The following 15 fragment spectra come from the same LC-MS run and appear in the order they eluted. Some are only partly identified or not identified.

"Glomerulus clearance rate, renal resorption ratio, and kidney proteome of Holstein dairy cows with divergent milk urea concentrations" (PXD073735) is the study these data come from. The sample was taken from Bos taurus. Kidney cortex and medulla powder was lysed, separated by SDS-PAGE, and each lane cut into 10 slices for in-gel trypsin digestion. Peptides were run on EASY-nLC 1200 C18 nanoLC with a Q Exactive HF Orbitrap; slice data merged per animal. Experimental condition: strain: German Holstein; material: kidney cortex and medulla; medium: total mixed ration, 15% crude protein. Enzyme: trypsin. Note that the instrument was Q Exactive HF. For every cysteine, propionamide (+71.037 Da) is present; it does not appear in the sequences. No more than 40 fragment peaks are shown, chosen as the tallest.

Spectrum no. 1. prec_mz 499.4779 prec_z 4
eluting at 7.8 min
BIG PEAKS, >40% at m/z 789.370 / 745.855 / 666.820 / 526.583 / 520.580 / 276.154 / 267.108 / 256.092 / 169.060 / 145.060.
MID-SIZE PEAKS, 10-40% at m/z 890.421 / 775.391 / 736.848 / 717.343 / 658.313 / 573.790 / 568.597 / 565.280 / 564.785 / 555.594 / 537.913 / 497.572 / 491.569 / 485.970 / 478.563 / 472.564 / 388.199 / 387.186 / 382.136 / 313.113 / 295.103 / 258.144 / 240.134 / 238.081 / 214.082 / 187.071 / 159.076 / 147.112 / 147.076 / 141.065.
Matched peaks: int(GS) (145.06), y1 (147.11), a2 (159.08), b2-H2O (169.06), b2 (187.07), b3-H2O (256.09), y2-H2O (258.14), y2 (276.15), b4-H2O (313.11), y3-H2O (387.19), y6^2 (388.20), y12^3 (478.56), y13^3 (497.57), y14^3 (526.58), y15^3 (555.59), y9-H2O^2 (564.79), y9-NH3^2 (565.28), y9^2 (573.79), y11-NH3^2 (658.31), y11^2 (666.82), y12^2 (717.34), y13-H2O^2 (736.85), y13^2 (745.86), y6 (775.39), y14^2 (789.37), y7 (890.42)
Rank 1: EGSGSSGTGEQKDNQKEEK [99%]
Calculated monoisotopic mass: 1993.8825 Da
Neutral mass: 1993.882 Da

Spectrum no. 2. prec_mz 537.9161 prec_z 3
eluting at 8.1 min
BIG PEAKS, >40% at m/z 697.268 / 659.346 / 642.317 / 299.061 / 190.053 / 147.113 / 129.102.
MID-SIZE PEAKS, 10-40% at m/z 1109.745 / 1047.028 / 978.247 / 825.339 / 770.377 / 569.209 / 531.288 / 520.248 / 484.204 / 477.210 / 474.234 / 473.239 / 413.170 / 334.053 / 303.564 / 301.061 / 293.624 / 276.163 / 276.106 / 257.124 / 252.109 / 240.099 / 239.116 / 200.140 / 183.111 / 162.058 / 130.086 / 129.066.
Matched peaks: y1-H2O (129.10), y1-NH3 (130.09), y1 (147.11), a1 (162.06), b1 (190.05), b2-CH4SO (240.10), int(NH) (252.11), int(QQ) (257.12), a2 (276.11), b6^2 (413.17), y4 (531.29), b4 (569.21), y5-NH3 (642.32), y5 (659.35), b5 (697.27), y6-NH3 (770.38), b6 (825.34)
Rank 1: (+42.01)-M(+15.99)NHQQQQQQQQK [99%]
Calculated monoisotopic mass: 1610.7220 Da
Neutral mass: 1610.726 Da

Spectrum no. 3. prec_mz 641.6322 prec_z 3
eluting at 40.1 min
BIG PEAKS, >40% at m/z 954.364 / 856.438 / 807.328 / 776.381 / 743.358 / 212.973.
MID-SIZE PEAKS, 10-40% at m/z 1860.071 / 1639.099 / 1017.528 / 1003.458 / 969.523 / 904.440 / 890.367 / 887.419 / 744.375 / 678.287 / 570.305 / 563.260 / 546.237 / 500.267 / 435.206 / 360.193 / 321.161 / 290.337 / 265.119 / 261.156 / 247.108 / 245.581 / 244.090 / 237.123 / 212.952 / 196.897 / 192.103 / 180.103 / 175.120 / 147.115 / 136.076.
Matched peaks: y1 (147.12), int(DQ) (244.09), y2 (321.16), y3 (435.21), b4 (500.27), y4-NH3 (546.24), y4 (563.26), y5 (678.29), b6 (743.36), y6 (807.33), b7 (856.44), y7-CH4SO (890.37), y7 (954.36), b8 (969.52)
Rank 1: KLEEDQIIM(+15.99)EDQNCK [99%]
Calculated monoisotopic mass: 1921.8761 Da
Neutral mass: 1921.875 Da

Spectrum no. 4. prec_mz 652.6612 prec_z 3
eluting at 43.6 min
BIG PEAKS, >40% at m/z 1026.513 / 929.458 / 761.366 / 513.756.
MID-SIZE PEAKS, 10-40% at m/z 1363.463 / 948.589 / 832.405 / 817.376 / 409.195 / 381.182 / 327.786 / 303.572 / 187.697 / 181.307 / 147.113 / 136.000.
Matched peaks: y1 (147.11), y7^2 (381.18), y10^2 (513.76), y7 (761.37), y8 (832.41), y9 (929.46), y10 (1026.51)
Rank 1: IPNKFQSDPPAPSDDSIK [90%]
Calculated monoisotopic mass: 1954.9636 Da
Neutral mass: 1954.962 Da

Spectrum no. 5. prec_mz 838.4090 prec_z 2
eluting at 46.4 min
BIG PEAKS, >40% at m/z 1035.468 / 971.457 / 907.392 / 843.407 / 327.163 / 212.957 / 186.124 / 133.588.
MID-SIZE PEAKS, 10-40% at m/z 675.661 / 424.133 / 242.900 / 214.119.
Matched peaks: a2 (186.12), b2 (214.12), y8-CH4SO (843.41), y8 (907.39), y10-CH4SO (971.46), y10 (1035.47)
Rank 1: NVGTGLVGAPACGDVM(+15.99)K [60%]
Neutral mass: 1674.803 Da

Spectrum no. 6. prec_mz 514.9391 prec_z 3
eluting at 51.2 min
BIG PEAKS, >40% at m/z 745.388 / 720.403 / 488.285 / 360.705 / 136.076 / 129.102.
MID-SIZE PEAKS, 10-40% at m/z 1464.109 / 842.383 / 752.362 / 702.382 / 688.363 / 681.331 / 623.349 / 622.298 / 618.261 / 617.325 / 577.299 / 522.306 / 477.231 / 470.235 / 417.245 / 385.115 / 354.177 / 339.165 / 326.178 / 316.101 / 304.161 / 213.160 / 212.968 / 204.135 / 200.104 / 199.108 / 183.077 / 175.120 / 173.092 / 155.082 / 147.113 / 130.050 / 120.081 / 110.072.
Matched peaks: F immonium (120.08), y1 (175.12), b2-NH3 (183.08), b2 (200.10), int(PGGAA) (354.18), y6^2 (360.71), b5 (470.24), y4 (522.31), y5 (623.35), b8 (681.33), y6-H2O (702.38), y6 (720.40), b9 (752.36)
Rank 1: AQQAAPGGAAPTIFSR [99%]
Calculated monoisotopic mass: 1541.7950 Da
Neutral mass: 1541.795 Da

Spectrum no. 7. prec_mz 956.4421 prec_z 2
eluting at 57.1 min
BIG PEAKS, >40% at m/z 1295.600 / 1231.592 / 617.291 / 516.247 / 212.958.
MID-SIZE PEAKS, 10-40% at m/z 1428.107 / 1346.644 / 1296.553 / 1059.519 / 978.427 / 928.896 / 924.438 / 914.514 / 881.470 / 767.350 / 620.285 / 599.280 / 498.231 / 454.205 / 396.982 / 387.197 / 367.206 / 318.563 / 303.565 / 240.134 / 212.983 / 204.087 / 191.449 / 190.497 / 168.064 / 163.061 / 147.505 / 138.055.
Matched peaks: b2 (240.13), b3 (387.20), b4-H2O (498.23), b4 (516.25), b5-H2O (599.28), b5 (617.29), y5 (620.29), y6 (767.35), p-CH4SO^2 (924.44), y11-CH4SO (1231.59), y11 (1295.60)
Rank 1: (-17.03)-QKFETPGVM(+15.99)QFTNEEK [90%]
Calculated monoisotopic mass: 1910.8720 Da
Neutral mass: 1910.870 Da

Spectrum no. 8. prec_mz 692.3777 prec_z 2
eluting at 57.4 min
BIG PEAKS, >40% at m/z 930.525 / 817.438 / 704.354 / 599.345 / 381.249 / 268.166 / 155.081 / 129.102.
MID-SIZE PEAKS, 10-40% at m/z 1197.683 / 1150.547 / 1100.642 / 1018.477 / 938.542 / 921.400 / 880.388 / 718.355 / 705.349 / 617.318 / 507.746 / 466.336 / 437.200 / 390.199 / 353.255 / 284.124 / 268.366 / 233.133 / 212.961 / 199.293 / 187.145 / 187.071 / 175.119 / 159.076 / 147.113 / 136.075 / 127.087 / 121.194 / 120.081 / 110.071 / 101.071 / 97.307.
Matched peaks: Q immonium (101.07), int(PG-CO) (127.09), y1-H2O (129.10), y1 (147.11), int(PG) (155.08), a2 (159.08), b2 (187.07), int(PGL) (268.17), b3 (284.12), int(PGLL) (381.25), y3 (390.20), y11^2 (599.35), y6 (704.35), y7 (817.44), y8 (930.53), y11 (1197.68)
Rank 1: GEPGLLISQVNEK [99%]
Calculated monoisotopic mass: 1382.7405 Da
Neutral mass: 1382.741 Da

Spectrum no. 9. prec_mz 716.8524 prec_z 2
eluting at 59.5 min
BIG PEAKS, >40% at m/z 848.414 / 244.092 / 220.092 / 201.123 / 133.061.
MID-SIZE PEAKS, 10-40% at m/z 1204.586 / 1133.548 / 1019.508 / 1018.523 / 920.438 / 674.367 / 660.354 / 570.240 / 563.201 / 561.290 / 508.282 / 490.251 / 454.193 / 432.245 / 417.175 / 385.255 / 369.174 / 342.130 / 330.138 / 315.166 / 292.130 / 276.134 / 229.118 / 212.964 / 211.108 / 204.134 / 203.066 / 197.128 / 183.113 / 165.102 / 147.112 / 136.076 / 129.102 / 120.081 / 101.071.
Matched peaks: y1-H2O (129.10), y1 (147.11), a2 (201.12), y2 (204.13), b2-H2O (211.11), b2 (229.12), int(ADG) (244.09), y3-H2O (315.17), y4 (432.25), b5-H2O (454.19), y5 (561.29), y6 (674.37), y7 (848.41), y9 (1018.52), y10 (1133.55), y11 (1204.59)
Rank 1: EVADGLCLEVEGK [99%]
Calculated monoisotopic mass: 1431.6915 Da
Neutral mass: 1431.690 Da

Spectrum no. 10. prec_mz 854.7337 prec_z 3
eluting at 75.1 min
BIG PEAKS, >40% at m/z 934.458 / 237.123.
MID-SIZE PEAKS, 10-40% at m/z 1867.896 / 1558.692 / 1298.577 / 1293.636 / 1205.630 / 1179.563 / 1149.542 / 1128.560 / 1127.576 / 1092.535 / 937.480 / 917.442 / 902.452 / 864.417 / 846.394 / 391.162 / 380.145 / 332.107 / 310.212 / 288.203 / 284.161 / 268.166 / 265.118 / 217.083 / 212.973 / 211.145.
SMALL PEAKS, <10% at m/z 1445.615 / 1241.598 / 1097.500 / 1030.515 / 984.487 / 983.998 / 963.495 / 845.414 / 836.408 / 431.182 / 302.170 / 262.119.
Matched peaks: int(PL) (211.15), int(DT) (217.08), a2 (237.12), int(FN) (262.12), b2 (265.12), int(VPL) (310.21), int(DTD) (332.11), b3 (380.15), y7 (836.41), y16^2 (934.46), y17^2 (984.00), y9 (1097.50), y20^2 (1149.54), y11 (1298.58), y12 (1445.62), y13 (1558.69), y16 (1867.90)
Rank 1: TYDTDVPLVLM(+15.99)NSFNTDEDTKK [90%]
Calculated monoisotopic mass: 2561.1843 Da
Neutral mass: 2561.179 Da

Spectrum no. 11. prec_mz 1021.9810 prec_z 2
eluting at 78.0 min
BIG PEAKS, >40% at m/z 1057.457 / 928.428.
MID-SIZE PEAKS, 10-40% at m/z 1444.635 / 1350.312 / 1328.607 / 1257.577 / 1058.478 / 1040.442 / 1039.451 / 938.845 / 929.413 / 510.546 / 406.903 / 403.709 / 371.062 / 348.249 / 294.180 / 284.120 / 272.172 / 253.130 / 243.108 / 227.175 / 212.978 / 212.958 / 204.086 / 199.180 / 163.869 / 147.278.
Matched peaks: a2 (199.18), b2 (227.18), int(QN) (243.11), y2 (294.18), y7 (928.43), y8-H2O (1039.45), y8-NH3 (1040.44), y8 (1057.46), y10 (1257.58), y11 (1328.61)
Rank 1: LIQNMDATVEPCTDFFK [90%]
Calculated monoisotopic mass: 2041.9489 Da
Neutral mass: 2041.947 Da

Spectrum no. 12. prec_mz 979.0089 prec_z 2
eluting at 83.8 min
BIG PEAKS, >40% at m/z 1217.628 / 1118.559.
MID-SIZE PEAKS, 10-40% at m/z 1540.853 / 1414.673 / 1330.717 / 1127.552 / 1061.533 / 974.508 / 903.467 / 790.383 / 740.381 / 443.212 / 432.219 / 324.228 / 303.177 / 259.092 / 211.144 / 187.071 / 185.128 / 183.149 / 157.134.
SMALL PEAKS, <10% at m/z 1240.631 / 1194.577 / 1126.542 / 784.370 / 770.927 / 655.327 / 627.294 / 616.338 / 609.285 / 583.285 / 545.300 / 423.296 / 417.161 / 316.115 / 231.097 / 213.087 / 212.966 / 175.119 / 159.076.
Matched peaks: int(AL-CO) (157.13), a2 (159.08), y1 (175.12), int(PI-CO) (183.15), int(AL) (185.13), b2 (187.07), int(PI) (211.14), int(ET-H2O) (213.09), int(ET) (231.10), int(EE) (259.09), y2 (303.18), b3 (316.12), int(PII) (324.23), b4 (417.16), int(PIIV) (423.30), y3 (432.22), y4 (545.30), b6-H2O (609.29), y5 (616.34), b6 (627.29), b7 (740.38), y14^2 (770.93), y6 (790.38), y7 (903.47), y8 (974.51), y9 (1061.53), y10 (1118.56), y11 (1217.63), y12 (1330.72), y14 (1540.85)
Rank 1: GEETPIIVGSALCALEQR [99%]
Calculated monoisotopic mass: 1955.9986 Da
Neutral mass: 1956.003 Da

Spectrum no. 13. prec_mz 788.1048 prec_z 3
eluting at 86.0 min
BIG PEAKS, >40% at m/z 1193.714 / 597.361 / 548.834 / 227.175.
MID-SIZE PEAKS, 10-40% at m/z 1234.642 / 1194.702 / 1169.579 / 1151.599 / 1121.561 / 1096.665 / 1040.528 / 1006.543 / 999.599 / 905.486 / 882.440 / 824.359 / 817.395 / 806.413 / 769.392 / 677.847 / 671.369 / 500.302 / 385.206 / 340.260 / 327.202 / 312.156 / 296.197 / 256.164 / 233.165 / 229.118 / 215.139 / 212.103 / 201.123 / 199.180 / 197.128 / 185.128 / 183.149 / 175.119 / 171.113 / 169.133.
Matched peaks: int(TL-H2O) (197.13), int(VT) (201.12), int(PN) (212.10), int(TL) (215.14), int(EV) (229.12), y9^2 (500.30), y10^2 (548.83), y11^2 (597.36), b6 (671.37), y9 (999.60), y10 (1096.67), b10-H2O (1151.60), b10 (1169.58), y11 (1193.71)
Rank 1: VKEVSQPNWTPPPEVTLVLTK [60%]
Neutral mass: 2361.293 Da

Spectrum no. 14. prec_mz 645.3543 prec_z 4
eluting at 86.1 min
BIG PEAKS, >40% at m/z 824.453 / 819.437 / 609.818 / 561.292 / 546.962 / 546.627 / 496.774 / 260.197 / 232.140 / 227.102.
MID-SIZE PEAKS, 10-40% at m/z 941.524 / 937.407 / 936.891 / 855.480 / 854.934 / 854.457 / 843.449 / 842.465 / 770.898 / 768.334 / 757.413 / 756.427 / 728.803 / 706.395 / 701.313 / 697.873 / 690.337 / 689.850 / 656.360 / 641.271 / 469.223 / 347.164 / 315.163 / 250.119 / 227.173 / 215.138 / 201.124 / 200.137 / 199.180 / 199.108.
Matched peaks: y2 (260.20), y15^3 (546.63), y15^3 isotope (546.96), b6 (656.36), y13-NH3^2 (697.87), y13^2 (706.40), y7 (756.43), y15^2 (819.44), b8-H2O (824.45), b8 (842.47), b9 (941.52)
Rank 1: LKGEIDVSVPELEGDLKGPQVDIK [90%]
Calculated monoisotopic mass: 2577.3901 Da
Neutral mass: 2577.388 Da

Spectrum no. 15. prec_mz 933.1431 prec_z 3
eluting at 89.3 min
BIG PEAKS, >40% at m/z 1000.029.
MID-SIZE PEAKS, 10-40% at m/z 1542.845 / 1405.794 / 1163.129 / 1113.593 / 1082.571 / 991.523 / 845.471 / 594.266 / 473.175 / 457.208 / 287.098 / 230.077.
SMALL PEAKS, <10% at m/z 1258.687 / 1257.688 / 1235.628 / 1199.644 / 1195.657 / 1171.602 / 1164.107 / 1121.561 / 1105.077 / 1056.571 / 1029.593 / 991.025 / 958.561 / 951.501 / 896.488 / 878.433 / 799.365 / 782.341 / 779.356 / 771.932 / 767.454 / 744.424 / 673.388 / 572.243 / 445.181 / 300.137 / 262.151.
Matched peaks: b2 (230.08), b3 (287.10), a4 (445.18), int(PPFD) (457.21), b4 (473.18), b5 (572.24), int(PPFDH) (594.27), y7 (767.45), y13^2 (771.93), b7-NH3 (782.34), b7 (799.37), y8 (896.49), y16^2 (951.50), y17-H2O^2 (991.03), y17-NH3^2 (991.52), y17^2 (1000.03), y18^2 (1056.57), y9 (1082.57), y19-NH3^2 (1105.08), y19^2 (1113.59), y20^2 (1163.13), y10 (1195.66), y12 (1405.79), y13 (1542.85)
Rank 1: NDGWVNLPPFDHPLIWEGHVSLVR [99%]
Calculated monoisotopic mass: 2796.4136 Da
Neutral mass: 2796.407 Da